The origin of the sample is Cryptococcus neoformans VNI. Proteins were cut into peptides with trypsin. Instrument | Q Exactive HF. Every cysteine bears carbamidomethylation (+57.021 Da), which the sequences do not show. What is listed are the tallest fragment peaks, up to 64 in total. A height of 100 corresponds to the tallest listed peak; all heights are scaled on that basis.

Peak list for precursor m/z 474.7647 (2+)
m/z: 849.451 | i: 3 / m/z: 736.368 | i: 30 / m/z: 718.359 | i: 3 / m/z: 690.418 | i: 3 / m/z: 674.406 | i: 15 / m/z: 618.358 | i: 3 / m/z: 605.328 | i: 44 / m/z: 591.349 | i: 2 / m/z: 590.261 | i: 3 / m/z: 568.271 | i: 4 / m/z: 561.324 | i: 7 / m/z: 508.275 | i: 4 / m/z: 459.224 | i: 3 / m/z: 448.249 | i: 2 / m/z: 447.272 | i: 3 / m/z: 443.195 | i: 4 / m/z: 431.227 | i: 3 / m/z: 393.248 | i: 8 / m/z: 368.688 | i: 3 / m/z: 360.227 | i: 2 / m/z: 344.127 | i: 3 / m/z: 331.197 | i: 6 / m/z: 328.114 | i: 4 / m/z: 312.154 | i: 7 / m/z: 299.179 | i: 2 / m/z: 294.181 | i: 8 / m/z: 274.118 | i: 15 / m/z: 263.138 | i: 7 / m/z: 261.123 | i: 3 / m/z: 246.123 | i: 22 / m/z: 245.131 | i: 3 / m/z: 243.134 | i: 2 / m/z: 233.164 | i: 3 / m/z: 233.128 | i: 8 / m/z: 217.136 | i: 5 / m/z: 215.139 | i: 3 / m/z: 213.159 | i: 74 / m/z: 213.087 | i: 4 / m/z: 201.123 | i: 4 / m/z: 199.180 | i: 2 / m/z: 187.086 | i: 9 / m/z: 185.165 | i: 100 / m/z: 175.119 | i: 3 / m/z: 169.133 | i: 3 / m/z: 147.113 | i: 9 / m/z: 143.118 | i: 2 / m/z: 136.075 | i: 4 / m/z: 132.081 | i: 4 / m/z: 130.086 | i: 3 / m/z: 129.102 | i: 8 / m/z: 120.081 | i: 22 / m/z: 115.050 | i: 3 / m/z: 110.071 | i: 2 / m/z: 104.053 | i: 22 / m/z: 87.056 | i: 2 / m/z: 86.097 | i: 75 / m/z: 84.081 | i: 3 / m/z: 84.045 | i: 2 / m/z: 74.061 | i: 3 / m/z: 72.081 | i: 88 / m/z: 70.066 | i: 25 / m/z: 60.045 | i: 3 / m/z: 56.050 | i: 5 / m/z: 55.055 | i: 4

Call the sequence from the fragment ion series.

Since the precursor at m/z 474.7647 has charge 2+, its neutral mass is 947.515 Da.

We read the y series from the C-terminus, starting from water plus a proton (19.018):
y1 147.113: +128.095 = K
y2 294.181: +147.068 = F
y3 393.248: +99.067 = V
y4 508.275: +115.027 = D
y5 605.328: +97.053 = P
y6 736.368: +131.040 = M
y7 849.451: +113.083 = L/I
MH+ minus the last y ion: 99.07 = V

It matches VLMPDVFK, which is 947.515 Da by calculation. Caveat: nothing in these steps tells L from I.

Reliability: 0.99
Peak assignments: {"70.066": "imm P", "72.081": "imm V", "84.081": "imm K-NH3", "86.097": "imm L/I", "104.053": "imm M", "120.081": "imm F", "129.102": "y1-H2O", "130.086": "y1-NH3", "147.113": "y1", "185.165": "a2", "213.087": "int(PD)", "213.159": "b2", "217.136": "int(LM-CO)", "245.131": "int(LM)", "294.181": "y2", "312.154": "int(PDV)", "344.127": "int(MPD)", "368.688": "y6 2+", "393.248": "y3", "443.195": "int(MPDV)", "459.224": "int(PDVF)", "508.275": "y4", "605.328": "y5", "718.359": "y6-H2O", "736.368": "y6", "849.451": "y7"}